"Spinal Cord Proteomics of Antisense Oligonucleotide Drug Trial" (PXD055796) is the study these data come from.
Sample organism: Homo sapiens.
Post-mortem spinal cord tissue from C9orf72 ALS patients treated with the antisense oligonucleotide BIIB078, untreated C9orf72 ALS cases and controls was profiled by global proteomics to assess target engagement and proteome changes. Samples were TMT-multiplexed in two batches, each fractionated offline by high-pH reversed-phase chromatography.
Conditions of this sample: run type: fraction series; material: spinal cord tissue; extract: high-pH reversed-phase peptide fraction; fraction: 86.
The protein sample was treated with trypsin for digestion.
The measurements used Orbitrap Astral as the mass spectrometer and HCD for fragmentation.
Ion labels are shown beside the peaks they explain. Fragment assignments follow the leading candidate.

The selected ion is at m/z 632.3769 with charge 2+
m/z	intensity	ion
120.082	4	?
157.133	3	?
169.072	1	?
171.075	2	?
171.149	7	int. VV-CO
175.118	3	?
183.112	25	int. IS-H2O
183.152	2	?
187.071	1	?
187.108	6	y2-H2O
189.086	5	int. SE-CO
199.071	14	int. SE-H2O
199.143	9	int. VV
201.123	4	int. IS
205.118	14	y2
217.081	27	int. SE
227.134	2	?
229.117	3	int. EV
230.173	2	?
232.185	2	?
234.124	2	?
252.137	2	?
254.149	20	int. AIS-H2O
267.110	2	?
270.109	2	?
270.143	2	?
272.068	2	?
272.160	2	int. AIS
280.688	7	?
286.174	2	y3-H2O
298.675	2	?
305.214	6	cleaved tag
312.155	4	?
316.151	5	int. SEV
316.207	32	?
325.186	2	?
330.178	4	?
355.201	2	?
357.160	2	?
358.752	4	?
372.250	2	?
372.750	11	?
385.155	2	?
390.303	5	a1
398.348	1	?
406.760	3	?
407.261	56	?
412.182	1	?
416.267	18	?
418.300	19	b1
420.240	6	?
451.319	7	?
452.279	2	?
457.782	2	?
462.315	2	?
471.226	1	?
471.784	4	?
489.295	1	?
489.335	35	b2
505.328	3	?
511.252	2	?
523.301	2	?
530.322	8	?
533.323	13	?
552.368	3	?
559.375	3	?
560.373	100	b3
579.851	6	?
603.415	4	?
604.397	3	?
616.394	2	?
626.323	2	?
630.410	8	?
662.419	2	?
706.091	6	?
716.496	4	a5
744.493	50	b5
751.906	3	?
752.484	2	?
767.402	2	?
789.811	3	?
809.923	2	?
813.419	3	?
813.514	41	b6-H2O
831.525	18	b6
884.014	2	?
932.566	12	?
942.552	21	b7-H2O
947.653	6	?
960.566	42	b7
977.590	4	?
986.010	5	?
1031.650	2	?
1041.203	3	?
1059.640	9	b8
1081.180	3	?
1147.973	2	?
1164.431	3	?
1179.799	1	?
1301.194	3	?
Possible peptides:
* [TMTpro]-LAAAISEVVS | very high, 99%
PTMs: a TMTpro tag on the N-terminus
Precursor error: -1.1 ppm
Share of listed intensity explained: 59%
Bonds covered: 7 of 9
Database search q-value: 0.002
From protein: Calpastatin (CAST, P20810)
Taxon: Homo sapiens
Neutral mass: 1262.739 Da
Cleavage: one end was not made by the enzyme